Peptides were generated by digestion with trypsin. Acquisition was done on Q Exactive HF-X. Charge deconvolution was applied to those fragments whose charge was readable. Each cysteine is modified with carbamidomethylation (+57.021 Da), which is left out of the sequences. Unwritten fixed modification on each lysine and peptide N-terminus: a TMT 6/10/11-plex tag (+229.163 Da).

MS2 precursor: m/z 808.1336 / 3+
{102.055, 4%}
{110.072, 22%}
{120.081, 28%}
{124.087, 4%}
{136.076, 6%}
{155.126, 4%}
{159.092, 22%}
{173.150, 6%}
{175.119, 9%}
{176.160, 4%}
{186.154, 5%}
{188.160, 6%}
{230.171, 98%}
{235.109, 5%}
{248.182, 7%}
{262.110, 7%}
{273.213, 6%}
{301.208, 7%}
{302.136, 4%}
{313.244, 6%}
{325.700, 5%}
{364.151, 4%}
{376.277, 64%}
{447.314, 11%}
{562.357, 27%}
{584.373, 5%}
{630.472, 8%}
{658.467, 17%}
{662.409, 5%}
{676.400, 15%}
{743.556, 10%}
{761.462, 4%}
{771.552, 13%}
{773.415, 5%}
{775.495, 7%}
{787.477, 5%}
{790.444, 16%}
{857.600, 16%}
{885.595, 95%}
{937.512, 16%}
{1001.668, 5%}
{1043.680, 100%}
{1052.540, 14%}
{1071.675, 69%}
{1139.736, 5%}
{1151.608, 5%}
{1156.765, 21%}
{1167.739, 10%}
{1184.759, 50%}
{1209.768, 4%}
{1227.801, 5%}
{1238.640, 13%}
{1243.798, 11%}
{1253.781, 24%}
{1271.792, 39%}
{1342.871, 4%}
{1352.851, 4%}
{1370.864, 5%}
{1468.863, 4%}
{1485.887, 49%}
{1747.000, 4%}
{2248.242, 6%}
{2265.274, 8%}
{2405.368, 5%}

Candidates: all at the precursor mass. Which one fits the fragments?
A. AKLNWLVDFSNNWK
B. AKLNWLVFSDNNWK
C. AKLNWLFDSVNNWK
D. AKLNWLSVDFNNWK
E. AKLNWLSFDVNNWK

D
Matched b and y ions per candidate: 12 for A, 12 for B, 12 for C, 18 for D and 14 for E.

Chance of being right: 99%
What each peak is: 120.08 immonium F | 159.09 immonium W | 230.17 whole tag | 273.21 a1+ | 301.21 b1+ | 302.14 internal-SVD | 376.28 y1+ | 562.36 y2+ | 584.37 b6-NH3++ | 630.47 a2+ | 658.47 b2+ | 676.40 y3+ | 743.56 a3+ | 771.55 b3+ | 773.42 y4-NH3+ | 790.44 y4+ | 857.60 a4+ | 885.60 b4+ | 937.51 y5+ | 1043.68 a5+ | 1052.54 y6+ | 1071.68 b5+ | 1151.61 y7+ | 1156.77 a6+ | 1167.74 b6-NH3+ | 1184.76 b6+ | 1238.64 y8+ | 1243.80 a7+ | 1253.78 b7-H2O+ | 1271.79 b7+ | 1342.87 a8+ | 1352.85 b8-H2O+ | 1370.86 b8+ | 1468.86 b9-NH3+ | 1485.89 b9+ | 1747.00 b11+